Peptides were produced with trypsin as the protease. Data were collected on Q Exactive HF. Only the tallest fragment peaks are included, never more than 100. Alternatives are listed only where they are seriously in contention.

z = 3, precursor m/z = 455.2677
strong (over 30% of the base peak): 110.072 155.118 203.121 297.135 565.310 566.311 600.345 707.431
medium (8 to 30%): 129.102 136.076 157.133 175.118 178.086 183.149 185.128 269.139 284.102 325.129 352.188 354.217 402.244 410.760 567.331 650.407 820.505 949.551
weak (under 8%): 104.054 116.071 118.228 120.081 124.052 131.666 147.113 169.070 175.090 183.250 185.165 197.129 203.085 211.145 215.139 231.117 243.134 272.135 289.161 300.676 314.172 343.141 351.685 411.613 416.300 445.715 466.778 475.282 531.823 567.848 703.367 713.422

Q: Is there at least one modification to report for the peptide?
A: No modification to report.

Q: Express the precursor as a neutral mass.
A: Computed: 1362.781 Da. Method: (m/z − 1.00728) × 3.

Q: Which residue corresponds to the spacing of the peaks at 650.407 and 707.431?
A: Subtraction gives 57.024, which matches the residue mass of glycine (G) (57.021).

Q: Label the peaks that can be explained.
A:
imm M	104.054
imm H	110.072
y1	175.118
a2	203.121
b2	231.117
int ALE	314.172
y6(2+)	354.217
y7-17(2+)	402.244
y7(2+)	410.760
y3	416.300
y8(2+)	475.282
y9(2+)	531.823
y5	650.407
y6	707.431
y7	820.505
y8	949.551

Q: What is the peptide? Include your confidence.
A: VMALELGPHKIR
ID confidence: 99%

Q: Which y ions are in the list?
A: y1, y3, y5, y6, y7, y8 and y9.